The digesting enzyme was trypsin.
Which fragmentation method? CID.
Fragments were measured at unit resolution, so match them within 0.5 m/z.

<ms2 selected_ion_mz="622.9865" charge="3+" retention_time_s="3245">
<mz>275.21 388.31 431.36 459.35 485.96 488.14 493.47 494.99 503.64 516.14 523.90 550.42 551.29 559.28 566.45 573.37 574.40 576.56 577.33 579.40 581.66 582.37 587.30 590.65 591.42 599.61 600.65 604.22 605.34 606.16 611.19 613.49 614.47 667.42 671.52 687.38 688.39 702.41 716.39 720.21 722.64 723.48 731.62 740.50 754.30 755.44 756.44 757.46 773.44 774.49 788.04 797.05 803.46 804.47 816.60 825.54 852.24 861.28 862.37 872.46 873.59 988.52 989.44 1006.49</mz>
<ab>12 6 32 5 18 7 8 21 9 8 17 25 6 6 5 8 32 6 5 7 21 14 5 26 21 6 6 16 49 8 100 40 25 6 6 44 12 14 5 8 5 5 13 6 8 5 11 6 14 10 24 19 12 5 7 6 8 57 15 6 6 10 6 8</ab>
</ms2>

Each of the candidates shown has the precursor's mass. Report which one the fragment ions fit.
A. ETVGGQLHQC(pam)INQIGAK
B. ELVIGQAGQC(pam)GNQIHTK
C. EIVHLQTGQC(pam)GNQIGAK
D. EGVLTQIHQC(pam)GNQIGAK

C fits best. b and y ions matched in the spectrum: 9 for A, 6 for B, 17 for C and 14 for D.

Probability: 0.90
Ion assignments: y3 = 275.21, y4 = 388.31, y8 2+ = 431.36, b9-H2O 2+ or y9 2+ = 494.99, y5 = 516.14, y10 2+ = 523.90, y11 2+ = 574.40, b10 2+ = 590.65, y7 = 687.38, y7 iso1 = 688.39, b6-H2O = 702.41, b6 = 720.21, b13 2+ = 740.50, b14-H2O 2+ = 788.04, b14 2+ = 797.05, b7-H2O = 803.46, b15 2+ = 825.54, y8 or b16 2+ = 861.28, b9-H2O = 988.52, b9 = 1006.49